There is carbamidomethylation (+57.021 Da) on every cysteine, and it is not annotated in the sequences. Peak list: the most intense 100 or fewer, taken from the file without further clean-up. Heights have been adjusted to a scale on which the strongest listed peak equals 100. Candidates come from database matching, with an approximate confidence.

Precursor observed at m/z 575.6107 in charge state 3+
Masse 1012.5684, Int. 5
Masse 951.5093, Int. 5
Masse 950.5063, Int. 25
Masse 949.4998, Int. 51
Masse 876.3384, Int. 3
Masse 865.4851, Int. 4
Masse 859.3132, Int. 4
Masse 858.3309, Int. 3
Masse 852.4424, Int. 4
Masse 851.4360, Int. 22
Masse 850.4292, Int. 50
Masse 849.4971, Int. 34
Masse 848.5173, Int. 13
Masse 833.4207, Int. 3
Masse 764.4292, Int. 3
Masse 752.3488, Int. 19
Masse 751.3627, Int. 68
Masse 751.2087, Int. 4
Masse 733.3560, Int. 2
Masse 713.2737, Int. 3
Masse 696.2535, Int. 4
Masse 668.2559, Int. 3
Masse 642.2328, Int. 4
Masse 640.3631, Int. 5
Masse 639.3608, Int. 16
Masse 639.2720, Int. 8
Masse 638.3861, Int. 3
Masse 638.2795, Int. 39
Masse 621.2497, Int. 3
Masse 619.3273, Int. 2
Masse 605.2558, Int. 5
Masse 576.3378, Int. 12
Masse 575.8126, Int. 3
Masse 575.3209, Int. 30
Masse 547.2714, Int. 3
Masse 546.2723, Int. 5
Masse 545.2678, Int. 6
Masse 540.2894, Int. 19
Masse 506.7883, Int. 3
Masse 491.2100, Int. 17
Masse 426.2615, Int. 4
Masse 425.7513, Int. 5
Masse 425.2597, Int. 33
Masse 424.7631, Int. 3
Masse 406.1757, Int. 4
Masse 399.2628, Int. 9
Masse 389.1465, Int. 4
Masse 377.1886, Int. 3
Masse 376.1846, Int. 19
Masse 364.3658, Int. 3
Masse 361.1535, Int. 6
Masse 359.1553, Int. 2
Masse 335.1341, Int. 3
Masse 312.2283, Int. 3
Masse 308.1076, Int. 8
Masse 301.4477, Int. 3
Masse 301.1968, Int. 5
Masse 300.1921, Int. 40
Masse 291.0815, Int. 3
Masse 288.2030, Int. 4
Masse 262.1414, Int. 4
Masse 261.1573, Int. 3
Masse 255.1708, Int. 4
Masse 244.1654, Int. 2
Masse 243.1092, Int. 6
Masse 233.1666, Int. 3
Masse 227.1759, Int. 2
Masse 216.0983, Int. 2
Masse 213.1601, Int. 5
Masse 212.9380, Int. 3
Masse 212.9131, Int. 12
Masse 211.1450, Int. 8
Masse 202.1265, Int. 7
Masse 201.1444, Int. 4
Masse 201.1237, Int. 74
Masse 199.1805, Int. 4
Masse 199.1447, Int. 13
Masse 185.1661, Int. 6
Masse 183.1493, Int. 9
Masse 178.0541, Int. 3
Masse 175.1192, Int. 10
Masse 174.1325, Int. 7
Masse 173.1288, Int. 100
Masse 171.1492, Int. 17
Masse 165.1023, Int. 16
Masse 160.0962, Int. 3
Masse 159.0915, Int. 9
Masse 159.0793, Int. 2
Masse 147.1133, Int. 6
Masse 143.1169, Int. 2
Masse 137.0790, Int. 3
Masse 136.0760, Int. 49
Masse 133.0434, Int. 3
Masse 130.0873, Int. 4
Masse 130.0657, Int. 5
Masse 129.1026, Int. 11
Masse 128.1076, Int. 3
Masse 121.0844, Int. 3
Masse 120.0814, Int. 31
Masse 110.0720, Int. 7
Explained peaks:
136.08,immonium Y
849.50,y_7
425.26,y_3
120.08,immonium F
540.29,y_4
639.36,y_5
175.12,y_1
308.11,b_2
110.07,immonium H
243.11,int. NGA
640.36,y_5 isotope
1012.57,y_8
642.23,b_5
406.18,int. YNGA
288.20,y_2
696.25,b_6-NH3
426.26,y_3 isotope
859.31,b_7-NH3
137.08,immonium Y isotope
876.34,b_7
506.79,y_8++
121.08,immonium F isotope
713.27,b_6
858.33,b_7-H2O
133.04,immonium C(cam)
335.13,int. YNG
619.33,y_11-NH3++
Candidates:
1. FCYNGAYPLVN[Deamidated]HLR, probability 99%
Chemical formula: C79H113N21O21S | Error: -2.2 ppm | Explained intensity: 24% | Source protein: chitinase (chia.1, Q7ZVF1) | Species: Danio rerio | Neutral mass: 1723.810 Da | Order not fixed by the main ion series: F1-C2, Y3-G5, P8-L9

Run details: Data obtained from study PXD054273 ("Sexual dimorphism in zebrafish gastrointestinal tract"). The specimen is from Danio rerio. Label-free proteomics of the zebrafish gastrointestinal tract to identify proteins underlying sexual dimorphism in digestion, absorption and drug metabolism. Sample details: material: gastrointestinal tract. The protein sample was treated with trypsin for digestion. The instrument was Q Exactive HF, and the fragmentation method was HCD.